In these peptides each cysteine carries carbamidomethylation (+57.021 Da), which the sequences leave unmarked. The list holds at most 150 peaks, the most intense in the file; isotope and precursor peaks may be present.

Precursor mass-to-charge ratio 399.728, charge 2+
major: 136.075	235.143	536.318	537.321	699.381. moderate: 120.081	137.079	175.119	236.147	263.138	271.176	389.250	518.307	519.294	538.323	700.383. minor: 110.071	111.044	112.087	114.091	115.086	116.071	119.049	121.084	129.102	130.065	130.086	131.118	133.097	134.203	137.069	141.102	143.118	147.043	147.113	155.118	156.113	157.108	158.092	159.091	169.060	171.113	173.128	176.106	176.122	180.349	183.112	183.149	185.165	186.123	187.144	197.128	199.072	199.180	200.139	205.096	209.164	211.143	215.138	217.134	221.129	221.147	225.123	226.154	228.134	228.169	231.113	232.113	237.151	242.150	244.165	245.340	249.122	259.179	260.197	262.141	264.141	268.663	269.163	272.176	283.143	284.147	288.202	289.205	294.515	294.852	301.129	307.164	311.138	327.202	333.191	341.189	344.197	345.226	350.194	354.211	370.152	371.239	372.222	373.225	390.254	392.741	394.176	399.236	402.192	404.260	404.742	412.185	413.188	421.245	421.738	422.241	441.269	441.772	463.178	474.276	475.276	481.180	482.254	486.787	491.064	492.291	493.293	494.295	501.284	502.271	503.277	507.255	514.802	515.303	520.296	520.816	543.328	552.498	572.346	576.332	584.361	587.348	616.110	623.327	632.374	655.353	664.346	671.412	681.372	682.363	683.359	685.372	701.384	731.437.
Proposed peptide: VYFTLR (almost certain)
Modifications: none
Formula: C39H59N9O9
Theoretical neutral mass: 797.4436 Da
From protein: Oxysterol-binding protein-related protein 3 (OSBPL3, Q9H4L5)
Residues: 343-348
Order taken from the database: none
Labelled peaks:
  112.087 Imm-R-NH3
  120.081 Imm-F
  121.084 Imm-F M+1
  136.075 Imm-Y
  137.079 Imm-Y M+1
  157.108 y1-H2O
  158.092 y1-NH3
  175.119 y1
  176.122 y1 M+1
  187.144 int. TL-CO
  197.128 int. TL-H2O
  215.138 int. TL
  221.129 int. FT-CO
  231.113 int. FT-H2O
  235.143 a2
  236.147 a2 M+1
  237.151 a2 M+2
  249.122 int. FT
  263.138 b2
  264.141 b2 M+1
  268.663 y4++
  269.163 y4++ M+1
  271.176 y2-NH3
  272.176 y2-NH3 M+1
  283.143 int. YF-CO
  284.147 int. YF-CO M+1
  288.202 y2
  289.205 y2 M+1
  311.138 int. YF
  341.189 y5-H2O++
  350.194 y5++
  371.239 y3-H2O
  372.222 y3-NH3
  373.225 y3-NH3 M+1
  389.250 y3
  390.254 y3 M+1
  394.176 int. YFT-H2O
  412.185 int. YFT
  413.188 int. YFT M+1
  518.307 y4-H2O
  519.294 y4-NH3
  520.296 y4-NH3 M+1
  536.318 y4
  537.321 y4 M+1
  538.323 y4 M+2
  681.372 y5-H2O
  699.381 y5
  700.383 y5 M+1
  701.384 y5 M+2

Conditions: Sample organism: Homo sapiens. Digest: trypsin. Dissociation method: HCD.